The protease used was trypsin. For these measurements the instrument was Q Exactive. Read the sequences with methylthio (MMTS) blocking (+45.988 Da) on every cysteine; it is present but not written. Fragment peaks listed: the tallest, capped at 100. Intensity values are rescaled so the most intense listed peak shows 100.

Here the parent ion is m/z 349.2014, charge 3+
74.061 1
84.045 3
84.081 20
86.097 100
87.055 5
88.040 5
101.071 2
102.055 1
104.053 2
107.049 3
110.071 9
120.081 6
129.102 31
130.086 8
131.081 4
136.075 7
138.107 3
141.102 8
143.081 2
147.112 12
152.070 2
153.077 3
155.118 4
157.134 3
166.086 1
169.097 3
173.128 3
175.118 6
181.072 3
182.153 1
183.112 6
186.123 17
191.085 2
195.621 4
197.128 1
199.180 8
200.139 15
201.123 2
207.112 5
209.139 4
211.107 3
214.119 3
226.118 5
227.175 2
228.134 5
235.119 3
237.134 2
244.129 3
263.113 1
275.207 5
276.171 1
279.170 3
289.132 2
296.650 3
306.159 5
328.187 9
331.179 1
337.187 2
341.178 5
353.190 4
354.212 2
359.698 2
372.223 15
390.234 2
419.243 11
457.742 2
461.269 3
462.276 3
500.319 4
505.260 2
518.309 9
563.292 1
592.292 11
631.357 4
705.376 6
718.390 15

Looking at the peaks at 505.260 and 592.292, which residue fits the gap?
For a gap of 87.032, the match is serine (S), with residue mass 87.032.

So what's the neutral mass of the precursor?
Applying (m/z − 1.00728) × 3 yields 1044.582 Da.

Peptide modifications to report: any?
None.

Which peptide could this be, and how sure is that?
NIILSDDKK (0.99)

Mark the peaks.
  147.112 y1
  74.061 y1++
  275.207 y2
  138.107 y2++
  390.234 y3
  195.621 y3++
  505.260 y4
  592.292 y5
  296.650 y5++
  705.376 y6
  353.190 y6++
  228.134 b2
  129.102 y1-H2O
  130.086 y1-NH3
  372.223 y3-H2O
  244.129 y4-H2O++
  211.107 b2-NH3
  87.055 a1
  200.139 a2
  173.128 LS-CO internal
  183.112 LS-H2O internal
  199.180 II-CO internal
  201.123 LS internal
  227.175 II internal
  84.081 K-NH3 immonium
  86.097 L/I immonium
  88.040 D immonium